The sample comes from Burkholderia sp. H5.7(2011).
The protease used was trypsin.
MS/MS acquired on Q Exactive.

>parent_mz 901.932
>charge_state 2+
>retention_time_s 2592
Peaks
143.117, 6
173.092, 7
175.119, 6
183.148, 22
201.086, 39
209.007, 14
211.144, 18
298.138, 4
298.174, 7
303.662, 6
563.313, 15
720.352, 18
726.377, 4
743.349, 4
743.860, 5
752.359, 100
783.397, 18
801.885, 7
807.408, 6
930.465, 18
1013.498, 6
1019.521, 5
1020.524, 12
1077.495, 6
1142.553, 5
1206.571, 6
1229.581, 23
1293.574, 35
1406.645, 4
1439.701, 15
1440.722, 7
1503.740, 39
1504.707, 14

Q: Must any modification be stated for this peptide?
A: Yes. To be listed: oxidation on M8.

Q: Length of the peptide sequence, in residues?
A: 16 residues in total.

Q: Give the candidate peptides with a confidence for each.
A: {"AEVPLSEM[+15.9949]FGYSTSLR": "very high"}

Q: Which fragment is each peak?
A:
- 752.359: y13++
- 201.086: b2+
- 1293.574: y11+
- 1229.581: y11-CH4SO+
- 183.148: PL-CO internal
- 211.144: PL internal
- 930.465: y8+
- 783.397: y7+
- 563.313: y5+
- 298.174: PLS internal
- 173.092: a2+
- 801.885: y14++
- 1077.495: b10+
- 175.119: y1+
- 1013.498: y9-CH4SO+
- 743.349: y13-H2O++
- 1406.645: y12+

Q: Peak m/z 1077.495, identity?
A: m/z 1077.495 is identified as b10+, representing the first 10 residues (AEVPLSEMFG), charge 1+.

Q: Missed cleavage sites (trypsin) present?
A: Zero missed sites.

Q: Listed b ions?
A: b2 and b10.